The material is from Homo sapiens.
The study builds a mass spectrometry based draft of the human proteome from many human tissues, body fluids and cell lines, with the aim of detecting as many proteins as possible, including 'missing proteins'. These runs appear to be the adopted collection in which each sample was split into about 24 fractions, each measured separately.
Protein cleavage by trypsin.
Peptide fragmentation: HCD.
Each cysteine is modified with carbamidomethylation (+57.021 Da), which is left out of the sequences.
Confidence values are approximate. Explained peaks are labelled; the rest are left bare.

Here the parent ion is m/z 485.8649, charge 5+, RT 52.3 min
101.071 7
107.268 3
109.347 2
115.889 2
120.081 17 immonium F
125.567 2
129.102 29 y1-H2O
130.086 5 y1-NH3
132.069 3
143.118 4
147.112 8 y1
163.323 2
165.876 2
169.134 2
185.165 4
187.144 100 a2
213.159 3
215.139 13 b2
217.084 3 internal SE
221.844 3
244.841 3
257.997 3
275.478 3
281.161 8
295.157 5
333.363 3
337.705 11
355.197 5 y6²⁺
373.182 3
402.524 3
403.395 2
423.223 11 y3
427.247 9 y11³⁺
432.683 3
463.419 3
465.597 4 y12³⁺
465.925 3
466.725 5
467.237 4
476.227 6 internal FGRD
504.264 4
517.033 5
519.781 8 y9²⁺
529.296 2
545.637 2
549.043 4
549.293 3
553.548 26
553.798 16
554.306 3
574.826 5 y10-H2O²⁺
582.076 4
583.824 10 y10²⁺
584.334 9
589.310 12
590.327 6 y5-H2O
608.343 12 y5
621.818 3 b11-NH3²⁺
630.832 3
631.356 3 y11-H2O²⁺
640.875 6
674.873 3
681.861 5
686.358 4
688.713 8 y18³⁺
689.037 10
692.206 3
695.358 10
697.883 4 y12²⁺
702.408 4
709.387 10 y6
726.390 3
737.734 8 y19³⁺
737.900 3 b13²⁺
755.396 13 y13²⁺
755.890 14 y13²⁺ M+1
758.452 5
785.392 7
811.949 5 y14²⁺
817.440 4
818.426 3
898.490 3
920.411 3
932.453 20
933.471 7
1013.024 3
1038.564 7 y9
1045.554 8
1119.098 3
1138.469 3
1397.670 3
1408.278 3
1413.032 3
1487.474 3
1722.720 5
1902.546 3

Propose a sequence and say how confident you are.
TLFGRDLLDDLKSELTGKFEK
Estimated probability: 99%

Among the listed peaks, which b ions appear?
b2 and b13.

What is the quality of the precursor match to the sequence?
The computed m/z is 485.8653; the error is therefore -0.8 ppm.

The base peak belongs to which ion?
Peak m/z 187.144 -> a2: the first 2 residues (TL), charge 1+, minus CO.

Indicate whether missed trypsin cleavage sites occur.
Number missed: 3, directly after R5, K12 and K18.